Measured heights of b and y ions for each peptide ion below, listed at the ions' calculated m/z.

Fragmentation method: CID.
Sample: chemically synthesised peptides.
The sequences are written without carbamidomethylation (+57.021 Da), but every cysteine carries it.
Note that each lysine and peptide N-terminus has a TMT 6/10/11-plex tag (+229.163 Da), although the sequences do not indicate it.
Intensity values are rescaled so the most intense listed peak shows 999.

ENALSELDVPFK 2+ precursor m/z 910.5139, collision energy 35
- 359.213 | 40 b1
- 376.276 | 150 y1
- 473.256 | 60 b2
- 523.344 | 40 y2
- 544.293 | 140 b3
- 620.397 | 839 y3
- 657.377 | 190 b4
- 719.465 | 819 y4
- 744.409 | 90 b5
- 834.492 | 120 y5
- 873.452 | 170 b6
- 947.576 | 120 y6
- 986.536 | 120 b7
- 1076.619 | 50 y7
- 1101.562 | 999 b8
- 1163.651 | 160 y8
- 1200.631 | 470 b9
- 1276.735 | 70 y9
- 1347.772 | 30 y10
- 1444.752 | 40 b11
- 1461.815 | 50 y11

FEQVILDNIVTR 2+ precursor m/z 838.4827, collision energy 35
- 276.167 | 10 y2
- 375.235 | 20 y3
- 377.239 | 100 b1
- 488.319 | 20 y4
- 506.281 | 200 b2
- 585.846 | 20 y10^2
- 602.362 | 999 y5
- 634.340 | 310 b3
- 717.389 | 100 y6
- 733.408 | 420 b4
- 830.473 | 120 y7
- 846.492 | 230 b5
- 943.557 | 270 y8
- 959.576 | 150 b6
- 1042.625 | 160 y9
- 1074.603 | 759 b7
- 1170.684 | 160 y10
- 1188.646 | 80 b8
- 1299.727 | 140 y11
- 1301.730 | 80 b9
- 1400.799 | 50 b10
- 1501.846 | 40 b11

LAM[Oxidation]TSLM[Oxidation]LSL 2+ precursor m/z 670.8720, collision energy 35
- 219.134 | 154 y2
- 332.218 | 307 y3
- 343.254 | 154 b1
- 414.291 | 154 b2
- 479.253 | 307 y4
- 592.337 | 384 y5
- 749.406 | 231 b5
- 780.417 | 77 y7
- 862.491 | 768 b6
- 998.490 | 154 y9
- 1009.526 | 999 b7
- 1122.610 | 384 b8

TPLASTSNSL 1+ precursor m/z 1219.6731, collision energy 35
- 521.257 | 40 y5
- 541.355 | 340 b3
- 608.289 | 50 y6
- 612.392 | 539 b4
- 679.326 | 40 y7
- 699.424 | 360 b5
- 800.472 | 310 b6
- 887.504 | 280 b7
- 889.463 | 999 y9
- 1001.547 | 679 b8
- 1088.578 | 679 b9

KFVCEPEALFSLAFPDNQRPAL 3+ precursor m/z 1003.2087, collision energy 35
- 455.741 | 10 y8^2
- 456.293 | 30 y4
- 497.301 | 10 b4^2
- 529.275 | 20 y9^2
- 561.823 | 70 b5^2
- 584.352 | 20 y5
- 587.428 | 20 b1
- 610.349 | 20 b6^2
- 674.870 | 140 b7^2
- 698.394 | 150 y6
- 710.389 | 559 b8^2
- 766.931 | 430 b9^2
- 813.421 | 50 y7
- 833.565 | 30 b3
- 840.465 | 310 b10^2
- 883.981 | 320 b11^2
- 894.968 | 10 y16^2
- 910.474 | 999 y8
- 940.523 | 330 b12^2
- 943.494 | 10 y17^2
- 976.042 | 569 b13^2
- 1049.576 | 589 b14^2
- 1057.542 | 569 y9
- 1122.638 | 110 b5
- 1128.580 | 430 y10
- 1155.616 | 60 b16^2
- 1212.637 | 20 b17^2
- 1241.664 | 110 y11
- 1276.667 | 50 b18^2
- 1328.696 | 170 y12
- 1348.734 | 20 b7
- 1354.717 | 160 b19^2
- 1419.771 | 30 b8
- 1475.764 | 90 y13
- 1532.855 | 40 b9
- 1588.848 | 20 y14
- 1679.923 | 10 b10
- 1885.981 | 10 y17
- 1951.076 | 10 b13

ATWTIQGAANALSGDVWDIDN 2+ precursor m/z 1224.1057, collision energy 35
- 402.255 | 30 b2
- 476.199 | 50 y4
- 588.334 | 60 b3
- 662.278 | 200 y5
- 689.382 | 130 b4
- 761.346 | 90 y6
- 802.466 | 300 b5
- 876.373 | 50 y7
- 930.525 | 350 b6
- 933.395 | 120 y8
- 987.546 | 130 b7
- 1020.427 | 549 y9
- 1058.583 | 490 b8
- 1129.620 | 569 b9
- 1133.511 | 320 y10
- 1204.548 | 100 y11
- 1243.663 | 210 b10
- 1314.700 | 400 b11
- 1318.591 | 250 y12
- 1389.628 | 200 y13
- 1427.784 | 999 b12
- 1460.665 | 50 y14
- 1514.816 | 270 b13
- 1517.687 | 160 y15
- 1571.838 | 60 b14
- 1645.745 | 150 y16
- 1686.865 | 100 b15
- 1758.829 | 50 y17
- 1785.933 | 200 b16
- 1859.877 | 40 y18
- 1972.013 | 60 b17

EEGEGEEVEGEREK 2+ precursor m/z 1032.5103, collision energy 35
- 359.213 | 140 b1
- 376.276 | 120 y1
- 488.255 | 250 b2
- 505.318 | 80 y2
- 538.301 | 20 y7^2
- 545.277 | 150 b3
- 602.822 | 20 y8^2
- 661.419 | 370 y3
- 667.344 | 20 y9^2
- 674.319 | 420 b4
- 695.854 | 140 y10^2
- 731.341 | 110 b5
- 760.375 | 40 y11^2
- 780.355 | 60 b12^2
- 788.886 | 460 y12^2
- 790.462 | 80 y4
- 844.876 | 290 b13^2
- 847.484 | 999 y5
- 853.408 | 649 y13^2
- 860.383 | 380 b6
- 976.526 | 230 y6
- 989.426 | 559 b7
- 1075.594 | 380 y7
- 1088.495 | 240 b8
- 1204.637 | 270 y8
- 1217.537 | 619 b9
- 1274.559 | 60 b10
- 1333.680 | 50 y9
- 1390.701 | 470 y10
- 1403.601 | 250 b11
- 1519.744 | 30 y11
- 1559.702 | 70 b12
- 1576.765 | 240 y12
- 1688.745 | 130 b13
- 1705.808 | 130 y13

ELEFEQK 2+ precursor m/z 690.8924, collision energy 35
- 359.213 | 609 b1
- 376.276 | 280 y1
- 472.297 | 370 b2
- 504.334 | 679 y2
- 601.339 | 999 b3
- 633.377 | 390 y3
- 748.408 | 340 b4
- 780.445 | 969 y4
- 877.450 | 739 b5
- 909.488 | 460 y5
- 1005.509 | 320 b6
- 1022.572 | 699 y6

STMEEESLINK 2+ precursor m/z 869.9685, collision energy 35
- 317.202 | 140 b1
- 376.276 | 360 y1
- 418.250 | 230 b2
- 490.319 | 999 y2
- 531.306 | 50 y7^2
- 549.290 | 250 b3
- 603.403 | 789 y3
- 661.347 | 10 y9^2
- 678.333 | 729 b4
- 716.487 | 290 y4
- 803.519 | 879 y5
- 807.376 | 769 b5
- 932.561 | 549 y6
- 936.418 | 759 b6
- 1023.450 | 529 b7
- 1061.604 | 679 y7
- 1136.534 | 559 b8
- 1190.647 | 360 y8
- 1249.618 | 759 b9
- 1321.687 | 250 y9
- 1363.661 | 280 b10
- 1422.735 | 270 y10

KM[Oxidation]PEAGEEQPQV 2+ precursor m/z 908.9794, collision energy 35
- 343.198 | 290 y3
- 471.256 | 20 y4
- 587.428 | 100 b1
- 609.334 | 90 b7^2
- 673.855 | 160 b8^2
- 729.341 | 50 y6
- 734.464 | 110 b2
- 737.884 | 999 b9^2
- 786.363 | 70 y7
- 831.516 | 10 b3
- 850.440 | 599 b11^2
- 857.400 | 30 y8
- 960.559 | 80 b4
- 1031.596 | 70 b5
- 1083.495 | 80 y10
- 1088.617 | 20 b6
- 1217.660 | 70 b7
- 1230.531 | 20 y11
- 1346.703 | 140 b8
- 1474.761 | 509 b9

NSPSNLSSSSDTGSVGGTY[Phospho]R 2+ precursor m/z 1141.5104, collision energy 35
- 344.213 | 20 b1
- 431.245 | 50 b2
- 528.298 | 10 b3
- 576.218 | 30 y4
- 615.330 | 20 b4
- 633.239 | 100 y5
- 729.373 | 70 b5
- 732.308 | 40 y6
- 819.340 | 30 y7
- 842.457 | 80 b6
- 876.361 | 40 y8
- 877.865 | 20 y17^2
- 929.489 | 60 b7
- 977.409 | 360 y9
- 1016.521 | 40 b8
- 1092.436 | 999 y10
- 1103.553 | 50 b9
- 1179.468 | 30 y11
- 1190.585 | 30 b10
- 1266.500 | 40 y12
- 1305.612 | 340 b11
- 1353.532 | 50 y13
- 1406.660 | 30 b12
- 1440.564 | 60 y14
- 1463.681 | 20 b13
- 1550.713 | 40 b14
- 1553.648 | 30 y15
- 1649.782 | 60 b15
- 1667.691 | 10 y16
- 1706.803 | 20 b16
- 1754.723 | 30 y17
- 1851.776 | 50 y18
- 1938.808 | 10 y19

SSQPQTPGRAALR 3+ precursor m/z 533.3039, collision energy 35
- 175.119 | 128 y1
- 293.693 | 13 y5^2
- 317.202 | 51 b1
- 359.240 | 26 y3
- 370.730 | 90 y7^2
- 404.234 | 154 b2
- 421.254 | 192 y8^2
- 430.277 | 128 y4
- 485.283 | 38 y9^2
- 584.817 | 90 b9^2
- 586.378 | 13 y5
- 597.839 | 51 y11^2
- 620.336 | 26 b10^2
- 629.346 | 13 b4
- 641.355 | 218 y12^2
- 655.854 | 359 b11^2
- 712.396 | 999 b12^2
- 740.453 | 51 y7
- 757.404 | 90 b5
- 841.500 | 26 y8
- 858.452 | 77 b6

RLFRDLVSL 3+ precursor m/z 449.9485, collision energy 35
- 132.102 | 69 y1
- 193.639 | 55 b1^2
- 219.134 | 486 y2
- 250.181 | 14 b2^2
- 318.202 | 28 y3
- 323.716 | 14 b3^2
- 386.271 | 42 b1
- 401.766 | 180 b4^2
- 431.286 | 139 y4
- 459.280 | 999 b5^2
- 515.822 | 263 b6^2
- 565.356 | 569 b7^2
- 608.872 | 333 b8^2
- 646.424 | 42 b3
- 849.483 | 14 y7